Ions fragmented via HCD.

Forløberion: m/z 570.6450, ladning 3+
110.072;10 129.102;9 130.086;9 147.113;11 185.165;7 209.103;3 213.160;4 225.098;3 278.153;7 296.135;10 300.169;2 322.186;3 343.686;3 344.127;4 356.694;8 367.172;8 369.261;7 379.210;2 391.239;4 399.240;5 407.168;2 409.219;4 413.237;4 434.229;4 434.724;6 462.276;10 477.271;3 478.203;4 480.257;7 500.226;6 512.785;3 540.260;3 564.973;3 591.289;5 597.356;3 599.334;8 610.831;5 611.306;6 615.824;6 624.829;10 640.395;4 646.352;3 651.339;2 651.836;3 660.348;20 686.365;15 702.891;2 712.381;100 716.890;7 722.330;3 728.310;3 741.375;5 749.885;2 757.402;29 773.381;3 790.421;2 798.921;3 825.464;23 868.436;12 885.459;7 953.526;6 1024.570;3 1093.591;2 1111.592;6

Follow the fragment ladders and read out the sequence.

The precursor has m/z 570.6450 and charge 3+, which gives a neutral mass of 1708.913 Da.

Take water plus a proton (19.018) as the start and read the y series from the C-terminus:
y1 147.113: +128.095 = K
y2 278.153: +131.040 = M
y3 391.239: +113.086 = L/I
y4 462.276: +71.037 = A
y5 599.334: +137.058 = H
y6 686.365: +87.031 = S
y7 757.402: +71.037 = A
y8 885.459: +128.057 = Q
MH+ minus the last y ion: 824.46 = an unread stretch

The b series is read from the N-terminus and starts from a proton (1.007):
b2 213.160: +212.153 = a gap that may be L/I + V (this step gives no order)
b3 369.261: +156.101 = R
b5 597.356: +228.095 = a gap that may be D + L/I, or E + V, or M + P, or N + N (this step gives no order)
b6 712.381: +115.025 = D
b7 825.464: +113.083 = L/I
b8 953.526: +128.062 = Q
b9 1024.570: +71.044 = A
b10 1111.592: +87.022 = S

That gives [gap 212.153]R[gap 228.095]DLQASHALMK; these steps do not settle the rest. L is written for L/I.

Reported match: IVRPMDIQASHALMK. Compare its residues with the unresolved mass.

212.153 Da is IV, whose residues add up to 212.152.
228.095 Da is PM, whose residues add up to 228.093.
Calculated mass 1708.912 Da; observed 1708.913 Da.

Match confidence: almost certain
Fragment ions:
110.072: H immonium
129.102: y_1-H2O
130.086: y_1-NH3
147.113: y_1
185.165: a_2
209.103: HA internal
213.160: b_2
225.098: SH internal
278.153: y_2
296.135: ASH internal
300.169: y_5^2+
322.186: HAL internal
343.686: y_6^2+
344.127: PMD internal
356.694: b_6^2+
367.172: ASHA internal
369.261: b_3
391.239: y_3
409.219: SHAL internal
413.237: b_7^2+
434.229: y_8-H2O^2+
434.724: y_8-NH3^2+
462.276: y_4
500.226: RPMD internal
512.785: b_9^2+
564.973: p-NH3^3+
597.356: b_5
599.334: y_5
615.824: b_11-H2O^2+
624.829: b_11^2+
651.339: b_12-H2O^2+
651.836: b_12-NH3^2+
660.348: b_12^2+
686.365: y_6
712.381: b_6
716.890: b_13^2+
757.402: y_7
798.921: y_14^2+
825.464: b_7
868.436: y_8-NH3
885.459: y_8
953.526: b_8
1024.570: b_9
1093.591: b_10-H2O
1111.592: b_10